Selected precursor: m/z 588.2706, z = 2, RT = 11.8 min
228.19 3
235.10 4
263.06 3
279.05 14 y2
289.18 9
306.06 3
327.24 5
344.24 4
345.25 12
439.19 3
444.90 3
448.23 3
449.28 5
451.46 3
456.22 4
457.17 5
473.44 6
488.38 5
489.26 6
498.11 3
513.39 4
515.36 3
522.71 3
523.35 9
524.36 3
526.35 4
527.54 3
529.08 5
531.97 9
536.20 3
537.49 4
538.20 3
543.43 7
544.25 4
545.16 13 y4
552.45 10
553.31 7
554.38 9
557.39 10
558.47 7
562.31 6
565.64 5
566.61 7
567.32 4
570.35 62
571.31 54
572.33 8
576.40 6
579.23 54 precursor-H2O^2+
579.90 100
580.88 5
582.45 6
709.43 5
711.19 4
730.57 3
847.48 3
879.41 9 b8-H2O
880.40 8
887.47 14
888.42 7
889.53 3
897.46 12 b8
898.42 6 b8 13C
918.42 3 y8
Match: EQTSGKEHPY
Estimated probability: 0.85
Monoisotopic mass: 1174.5255 Da
Error: +1.0 ppm
Intensity explained: 18%
Bond coverage: 3 of 9
From protein: Leukotriene A-4 hydrolase (LTA4H, P09960)
Protein positions: 122-131
Species: Homo sapiens
Peptide ends: one end was not made by the enzyme

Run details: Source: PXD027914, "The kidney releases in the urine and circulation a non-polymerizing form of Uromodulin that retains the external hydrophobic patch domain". Sample organism: Homo sapiens. Experimental condition: method: Orbitrap Fusion Lumos, chymotrypsin digest, CID. The digest was prepared with chymotrypsin. Fragmentation = CID. Fragments were measured at unit resolution, so match them within 0.5 m/z.